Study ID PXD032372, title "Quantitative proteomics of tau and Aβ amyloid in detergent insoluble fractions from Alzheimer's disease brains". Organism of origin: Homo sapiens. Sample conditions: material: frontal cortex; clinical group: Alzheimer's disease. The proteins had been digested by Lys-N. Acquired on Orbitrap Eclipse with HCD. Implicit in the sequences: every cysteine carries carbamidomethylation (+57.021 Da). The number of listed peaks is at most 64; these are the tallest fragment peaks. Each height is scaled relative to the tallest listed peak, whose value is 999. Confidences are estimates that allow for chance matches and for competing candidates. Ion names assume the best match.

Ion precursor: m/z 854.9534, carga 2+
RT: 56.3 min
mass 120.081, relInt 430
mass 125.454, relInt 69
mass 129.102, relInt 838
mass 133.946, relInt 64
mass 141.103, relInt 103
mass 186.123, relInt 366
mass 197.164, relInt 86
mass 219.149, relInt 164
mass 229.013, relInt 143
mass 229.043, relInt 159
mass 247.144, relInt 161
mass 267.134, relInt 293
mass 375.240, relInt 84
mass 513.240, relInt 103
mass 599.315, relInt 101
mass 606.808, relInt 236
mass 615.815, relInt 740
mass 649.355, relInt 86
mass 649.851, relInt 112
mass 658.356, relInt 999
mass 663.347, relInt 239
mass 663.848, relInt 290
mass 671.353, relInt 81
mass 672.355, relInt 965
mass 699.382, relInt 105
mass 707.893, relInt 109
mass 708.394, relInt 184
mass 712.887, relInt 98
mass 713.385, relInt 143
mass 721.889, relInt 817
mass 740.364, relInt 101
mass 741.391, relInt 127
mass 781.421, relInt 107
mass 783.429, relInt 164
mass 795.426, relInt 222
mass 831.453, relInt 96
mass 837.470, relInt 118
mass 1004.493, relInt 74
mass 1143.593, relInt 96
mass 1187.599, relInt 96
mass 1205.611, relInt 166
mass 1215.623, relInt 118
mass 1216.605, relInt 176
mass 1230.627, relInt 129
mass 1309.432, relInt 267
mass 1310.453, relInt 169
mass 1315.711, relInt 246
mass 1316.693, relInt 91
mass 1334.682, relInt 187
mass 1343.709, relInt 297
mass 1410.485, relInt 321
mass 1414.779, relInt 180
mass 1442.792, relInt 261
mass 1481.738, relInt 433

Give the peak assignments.
| m/z | ion |
|---|---|
| 267.134 | y2 +FT |
| 781.421 | y7 |
| 1334.682 | y12 |
| 1481.738 | y13 +F |
| 375.240 | b3 +KVF |
| 831.453 | b7 |
| 1143.593 | b10 +PTN |
| 1230.627 | b11 +S |
| 615.815 | b11++ |
| 1343.709 | b12 +I |
| 672.355 | b12++ |
| 1442.792 | b13 +V |
| 721.889 | b13++ |
| 795.426 | b14++ +F |
| 606.808 | b11-H2O++ |
| 663.848 | b12-NH3++ |
| 712.887 | b13-H2O++ |
| 713.385 | b13-NH3++ |
| 1315.711 | a12 |
| 1414.779 | a13 |
| 219.149 | internal-VF-CO |
| 247.144 | internal-VF |
| 120.081 | F immonium |

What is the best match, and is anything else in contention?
{"KVFEGNRPTNSIVFT": 0.99}

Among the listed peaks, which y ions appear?
y2, y7, y12 and y13.